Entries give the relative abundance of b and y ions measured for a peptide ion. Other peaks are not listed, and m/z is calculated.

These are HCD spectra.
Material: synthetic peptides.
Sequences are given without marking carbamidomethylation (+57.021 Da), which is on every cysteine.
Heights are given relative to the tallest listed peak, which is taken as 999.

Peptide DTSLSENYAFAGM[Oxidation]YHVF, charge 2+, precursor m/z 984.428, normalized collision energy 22
217.082 100 b2
304.114 100 b3
402.214 120 y3
417.198 180 b4
504.230 160 b5
565.277 150 y4
633.273 100 b6
712.312 140 y5
747.316 100 b7
769.334 789 y6
776.332 120 y13++
832.874 140 y14++
840.371 849 y7
876.390 230 y15++
901.888 90 b16++
910.379 400 b8
981.416 290 b9
987.439 999 y8
1058.476 759 y9
1128.484 150 b10
1199.521 110 b11
1221.540 280 y10
1256.543 70 b12
1335.583 220 y11
1464.625 110 y12
1551.657 140 y13

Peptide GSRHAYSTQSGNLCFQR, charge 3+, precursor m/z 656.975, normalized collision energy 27
175.119 180 y1
303.178 100 y2
336.664 270 b6++
380.180 250 b7++
430.704 160 b8++
438.221 70 b4
447.716 60 y7++
450.246 300 y3
494.733 539 b9++
509.258 180 b5
538.249 280 b10++
566.760 90 b11++
610.277 769 y4
623.782 390 b12++
672.321 340 b6
680.324 130 b13++
723.361 250 y5
759.353 210 b7
760.339 90 b14++
837.404 180 y6
860.401 190 b8
894.425 519 y7
981.457 999 y8
988.460 130 b9

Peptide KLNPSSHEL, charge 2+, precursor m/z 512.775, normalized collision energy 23
242.186 67 b2
356.229 133 b3
382.706 200 b7++
447.227 999 b8++
669.320 333 y6
764.405 266 b7
783.363 333 y7
896.447 200 y8

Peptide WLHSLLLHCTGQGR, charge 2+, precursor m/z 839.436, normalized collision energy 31
175.119 80 y1
232.140 60 y2
300.171 40 b2
360.199 30 y3
408.182 40 y7++
417.220 110 y4
437.230 569 b3
464.725 30 y8++
518.268 150 y5
521.267 20 y9++
524.262 180 b4
577.809 40 y10++
621.325 180 y11++
637.346 160 b5
678.299 450 y6
689.854 999 y12++
746.396 150 y13++
750.430 190 b6
815.358 959 y7
863.514 100 b7
928.442 719 y8
1000.573 30 b8
1041.526 599 y9
1154.610 380 y10
1241.642 759 y11
1378.701 190 y12

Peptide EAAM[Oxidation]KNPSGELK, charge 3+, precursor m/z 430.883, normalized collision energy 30
147.113 350 y1
201.087 80 b2
260.197 679 y2
315.676 759 y6++
389.239 30 y3
436.745 100 y8++
446.261 589 y4
510.263 140 y9++
533.293 779 y5
545.782 90 y10++
581.300 50 y11++
630.346 999 y6
661.297 20 b6
744.389 170 y7
872.484 110 y8

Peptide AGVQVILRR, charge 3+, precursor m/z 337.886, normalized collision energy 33
129.066 150 b2
175.119 999 y1
222.656 40 y3++
228.134 170 b3
279.198 120 y4++
328.732 110 y5++
392.761 539 y6++
442.295 170 y7++
444.304 100 y3
470.806 579 y8++
557.388 170 y4
656.457 140 y5
784.515 180 y6

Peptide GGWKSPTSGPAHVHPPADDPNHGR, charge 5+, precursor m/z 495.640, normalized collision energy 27
115.050 60 b2
175.119 20 y1
185.103 70 y3++
232.140 70 y2
242.125 20 y4++
258.632 10 b5++
290.651 999 y5++
301.130 60 b3
307.158 90 b6++
348.165 130 y6++
357.682 70 b7++
359.169 509 y10+++
369.199 140 y3
401.198 10 b8++
404.855 20 y11+++
429.224 80 b4
429.709 20 b9++
437.878 20 y12+++
467.234 10 b14+++
478.235 20 b10++
483.242 120 y4
483.564 130 y13+++
489.723 260 y9++
507.243 80 y14+++
516.257 210 b5
538.249 829 y10++
539.594 589 y15+++
555.615 10 b17+++
558.601 450 y16+++
580.295 250 y5
582.283 140 b12++
587.612 889 y17+++
593.957 40 b18+++
606.779 90 y11++
613.309 30 b6
621.294 120 y18+++
631.817 40 b13++
632.299 460 b19+++
653.645 60 y19+++
656.313 40 y12++
664.650 20 b20+++
682.656 60 y20+++
695.322 40 y6
700.347 230 b14++
714.357 70 b7
724.843 60 y13++
725.354 70 y21+++
760.361 40 y14++
787.381 10 y22+++
801.389 30 b8
808.887 20 y15++
810.349 30 y7
837.398 10 y16++
858.410 60 b9
880.914 20 y17++
881.386 30 y8
947.945 20 b19++
978.439 40 y9
1075.492 20 y10

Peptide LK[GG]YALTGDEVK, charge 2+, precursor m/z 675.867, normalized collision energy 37
147.113 260 y1
246.181 230 y2
356.229 130 b2
375.224 120 y3
402.734 10 b6++
490.251 80 y4
519.293 150 b3
547.272 300 y5
590.330 80 b4
619.325 50 y10++
648.320 490 y6
703.414 40 b5
761.404 390 y7
832.441 559 y8
976.510 20 b8
995.504 999 y9
1105.552 20 b9
1237.642 40 y10

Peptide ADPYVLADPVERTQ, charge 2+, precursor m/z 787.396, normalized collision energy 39
147.076 60 y1
187.071 20 b2
248.124 20 y2
284.124 120 b3
404.225 70 y3
447.187 60 b4
533.268 20 y4
546.256 50 b5
632.336 10 y5
659.340 20 b6
694.364 10 y12++
729.389 999 y6
844.416 70 y7
845.404 20 b8
915.453 110 y8
1028.537 150 y9
1127.605 70 y10
1290.669 20 y11